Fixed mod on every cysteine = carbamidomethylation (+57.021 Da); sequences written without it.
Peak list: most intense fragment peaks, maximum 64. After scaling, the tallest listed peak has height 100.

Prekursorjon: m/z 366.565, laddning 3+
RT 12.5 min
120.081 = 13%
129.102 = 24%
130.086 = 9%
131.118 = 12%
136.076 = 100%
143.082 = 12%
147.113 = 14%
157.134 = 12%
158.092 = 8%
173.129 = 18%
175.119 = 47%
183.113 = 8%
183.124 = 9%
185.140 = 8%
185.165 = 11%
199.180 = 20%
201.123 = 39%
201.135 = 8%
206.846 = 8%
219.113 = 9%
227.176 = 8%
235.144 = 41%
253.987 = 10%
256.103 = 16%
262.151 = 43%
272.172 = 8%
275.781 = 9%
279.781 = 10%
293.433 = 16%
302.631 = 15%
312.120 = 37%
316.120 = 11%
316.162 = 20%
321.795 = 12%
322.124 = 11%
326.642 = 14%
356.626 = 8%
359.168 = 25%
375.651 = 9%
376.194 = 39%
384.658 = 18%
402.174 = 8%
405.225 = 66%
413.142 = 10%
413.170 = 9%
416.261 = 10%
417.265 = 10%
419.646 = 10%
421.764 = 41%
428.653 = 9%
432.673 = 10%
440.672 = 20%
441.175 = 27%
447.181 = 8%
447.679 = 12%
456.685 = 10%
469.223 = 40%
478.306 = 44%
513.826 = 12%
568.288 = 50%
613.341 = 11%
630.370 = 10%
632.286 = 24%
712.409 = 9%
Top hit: AALLVTTRPR
How sure: secure, 99%
Modifications: none
Monoisotopic mass: 1096.6717 Da
Matched intensity: 16%
Bonds covered: 6 of 9
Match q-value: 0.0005
Measured neutral mass: 1096.673 Da
Explained peaks:
120.081 = 13% ?
129.102 = 24% ?
130.086 = 9% ?
131.118 = 12% ?
136.076 = 100% ?
143.082 = 12% b2
147.113 = 14% ?
157.134 = 12% ?
158.092 = 8% y1-NH3
173.129 = 18% ?
175.119 = 47% y1
183.113 = 8% ?
183.124 = 9% ?
185.140 = 8% ?
185.165 = 11% ?
199.180 = 20% ?
201.123 = 39% ?
201.135 = 8% ?
206.846 = 8% ?
219.113 = 9% ?
227.176 = 8% ?
235.144 = 41% ?
253.987 = 10% ?
256.103 = 16% ?
262.151 = 43% ?
272.172 = 8% y2
275.781 = 9% ?
279.781 = 10% ?
293.433 = 16% ?
302.631 = 15% ?
312.120 = 37% ?
316.120 = 11% ?
316.162 = 20% ?
321.795 = 12% ?
322.124 = 11% ?
326.642 = 14% ?
356.626 = 8% ?
359.168 = 25% ?
375.651 = 9% ?
376.194 = 39% ?
384.658 = 18% ?
402.174 = 8% ?
405.225 = 66% ?
413.142 = 10% ?
413.170 = 9% ?
416.261 = 10% ?
417.265 = 10% ?
419.646 = 10% ?
421.764 = 41% y7(2+)
428.653 = 9% ?
432.673 = 10% ?
440.672 = 20% ?
441.175 = 27% ?
447.181 = 8% ?
447.679 = 12% ?
456.685 = 10% ?
469.223 = 40% ?
478.306 = 44% y8(2+)
513.826 = 12% y9(2+)
568.288 = 50% ?
613.341 = 11% y5-NH3
630.370 = 10% y5
632.286 = 24% ?
712.409 = 9% y6-NH3

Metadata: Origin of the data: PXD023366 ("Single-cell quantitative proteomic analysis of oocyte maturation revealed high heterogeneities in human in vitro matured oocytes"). This sample is of Homo sapiens origin. Experimental condition: material: oocyte (single cell); time: germinal vesicle stage; treatment: none (immature). The digestion used trypsin. The spectra come from Q Exactive HF, and fragmentation was by HCD.